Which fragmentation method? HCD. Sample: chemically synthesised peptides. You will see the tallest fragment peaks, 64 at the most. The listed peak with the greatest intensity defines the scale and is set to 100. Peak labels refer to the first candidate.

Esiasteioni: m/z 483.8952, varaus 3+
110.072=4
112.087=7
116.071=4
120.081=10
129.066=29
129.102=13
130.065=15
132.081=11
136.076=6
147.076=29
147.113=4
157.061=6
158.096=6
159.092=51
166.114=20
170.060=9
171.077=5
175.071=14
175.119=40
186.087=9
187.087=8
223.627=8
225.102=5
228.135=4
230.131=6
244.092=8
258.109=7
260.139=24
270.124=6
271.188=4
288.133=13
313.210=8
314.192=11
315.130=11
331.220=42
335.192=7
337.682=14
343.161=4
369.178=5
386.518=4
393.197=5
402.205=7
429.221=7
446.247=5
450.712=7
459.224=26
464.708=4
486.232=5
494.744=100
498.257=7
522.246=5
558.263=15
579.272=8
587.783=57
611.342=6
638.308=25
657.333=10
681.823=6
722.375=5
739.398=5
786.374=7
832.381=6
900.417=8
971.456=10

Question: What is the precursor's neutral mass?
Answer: 1448.664 Da, calculated as (m/z − 1.00728) × 3.

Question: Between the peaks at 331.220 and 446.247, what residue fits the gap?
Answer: Measured gap 115.027 versus residue mass 115.027: a match to aspartate (D).

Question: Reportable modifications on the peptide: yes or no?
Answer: No, none to report.

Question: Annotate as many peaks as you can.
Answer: {"175.119": "y1 +R", "331.220": "y2 +R", "166.114": "y2++", "446.247": "y3 +D", "223.627": "y3++", "337.682": "y5++ +VE", "402.205": "y6++ +E", "459.224": "y7++ +N", "494.744": "y8++ +A", "587.783": "y9++ +W", "638.308": "y10++ +T", "681.823": "y11++ +S", "175.071": "b2 +SS", "313.210": "y2-H2O", "314.192": "y2-NH3", "429.221": "y3-NH3", "558.263": "y4-NH3", "657.333": "y5-NH3", "786.374": "y6-NH3", "393.197": "y6-H2O++", "900.417": "y7-NH3", "450.712": "y7-NH3++", "971.456": "y8-NH3", "486.232": "y8-NH3++", "579.272": "y9-NH3++", "157.061": "b2-H2O", "258.109": "b3-H2O", "147.076": "a2", "186.087": "internal AN", "244.092": "internal NE", "260.139": "internal TW-CO", "270.124": "internal TW-H2O", "288.133": "internal TW", "315.130": "internal ANE", "343.161": "internal NEV", "112.087": "imm R-NH3", "159.092": "imm W"}

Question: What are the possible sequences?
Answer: SSTWANEVEDRR
Certainty: 0.99

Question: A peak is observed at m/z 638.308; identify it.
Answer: Assignment for m/z 638.308: y10++, i.e. the last 10 residues (TWANEVEDRR), charge 2+.

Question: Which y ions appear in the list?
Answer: y1, y2, y3, y5, y6, y7, y8, y9, y10 and y11.

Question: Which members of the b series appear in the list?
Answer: b2.

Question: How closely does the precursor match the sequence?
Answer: The mass error is -0.4 ppm, as the calculated m/z is 483.8954.